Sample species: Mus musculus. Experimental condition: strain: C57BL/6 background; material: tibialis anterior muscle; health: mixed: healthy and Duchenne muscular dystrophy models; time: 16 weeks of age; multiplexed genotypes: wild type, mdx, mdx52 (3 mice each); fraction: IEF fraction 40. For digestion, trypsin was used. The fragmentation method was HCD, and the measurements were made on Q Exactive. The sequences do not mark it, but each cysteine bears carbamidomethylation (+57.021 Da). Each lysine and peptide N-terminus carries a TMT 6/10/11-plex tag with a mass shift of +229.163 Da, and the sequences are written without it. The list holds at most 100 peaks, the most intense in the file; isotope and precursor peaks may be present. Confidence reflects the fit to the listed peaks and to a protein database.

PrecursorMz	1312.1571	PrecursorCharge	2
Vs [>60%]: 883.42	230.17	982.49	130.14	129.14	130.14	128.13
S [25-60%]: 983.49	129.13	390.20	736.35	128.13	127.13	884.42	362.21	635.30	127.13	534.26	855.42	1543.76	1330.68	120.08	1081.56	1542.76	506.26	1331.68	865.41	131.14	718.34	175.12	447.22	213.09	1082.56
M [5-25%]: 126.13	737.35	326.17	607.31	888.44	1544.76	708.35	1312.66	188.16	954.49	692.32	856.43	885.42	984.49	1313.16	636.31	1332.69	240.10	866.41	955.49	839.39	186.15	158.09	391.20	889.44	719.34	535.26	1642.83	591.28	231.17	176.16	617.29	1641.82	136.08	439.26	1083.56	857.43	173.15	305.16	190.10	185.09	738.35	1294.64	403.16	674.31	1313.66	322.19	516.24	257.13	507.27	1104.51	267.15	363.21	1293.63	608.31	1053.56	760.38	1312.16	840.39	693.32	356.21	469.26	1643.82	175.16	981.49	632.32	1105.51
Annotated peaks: 175.12 (y1 +R), 322.19 (y2 +F), 469.26 (y3 +F), 632.32 (y4 +Y), 760.38 (y5 +Q), 888.44 (y6 +Q), 1104.51 (y8 +SE), 1330.68 (y10 +LI), 1542.76 (y12 +PD), 1641.82 (y13 +V), 390.20 (b1 +C), 447.22 (b2 +G), 534.26 (b3 +S), 635.30 (b4 +T), 736.35 (b5 +T), 883.42 (b6 +F), 982.49 (b7 +V), 1081.56 (b8 +V), 1293.63 (b10 +PD), 158.09 (y1-NH3), 305.16 (y2-NH3), 516.24 (b3-H2O), 617.29 (b4-H2O), 718.34 (b5-H2O), 865.41 (b6-H2O), 362.21 (a1), 506.26 (a3), 607.31 (a4), 708.35 (a5), 855.42 (a6), 954.49 (a7), 1053.56 (a8), 1312.16 (precursor++), 185.09 (int. PD-CO), 213.09 (int. PD), 257.13 (int. QQ), 326.17 (int. PDL), 439.26 (int. PDLI), 120.08 (immonium F), 136.08 (immonium Y), 230.17 (whole tag), 126.13 (reporter), 127.13 (reporter), 127.13 (reporter), 128.13 (reporter), 128.13 (reporter), 129.13 (reporter), 129.14 (reporter), 130.14 (reporter), 130.14 (reporter), 131.14 (reporter), 231.17 (whole tag isotope), 363.21 (a1 isotope), 391.20 (b1 isotope), 507.27 (a3 isotope), 535.26 (b3 isotope), 608.31 (a4 isotope), 636.31 (b4 isotope), 719.34 (b5-H2O isotope), 737.35 (b5 isotope), 738.35 (b5 2nd isotope), 856.43 (a6 isotope), 857.43 (a6 2nd isotope), 866.41 (b6-H2O isotope), 884.42 (b6 isotope), 885.42 (b6 2nd isotope), 889.44 (y6 isotope), 955.49 (a7 isotope), 983.49 (b7 isotope), 984.49 (b7 2nd isotope), 1082.56 (b8 isotope), 1083.56 (b8 2nd isotope), 1105.51 (y8 isotope), 1294.64 (b10 isotope), 1312.66 (precursor++ isotope), 1313.16 (precursor++ 2nd isotope), 1313.66 (precursor++ 3rd isotope), 1331.68 (y10 isotope), 1332.69 (y10 2nd isotope), 1543.76 (y12 isotope), 1544.76 (y12 2nd isotope), 1642.83 (y13 isotope), 1643.82 (y13 2nd isotope)
Plausible peptides:
* CGSTTFVVPDLISEQQYFFR (very strong, 99%)
Calculated monoisotopic mass: 2622.2991 Da; Error: +0.2 ppm; Matched intensity: 93%; Backbone bonds with an ion: 16 of 19; Taxon: Mus musculus; Measured neutral mass: 2622.300 Da; Termini: one end was not made by the enzyme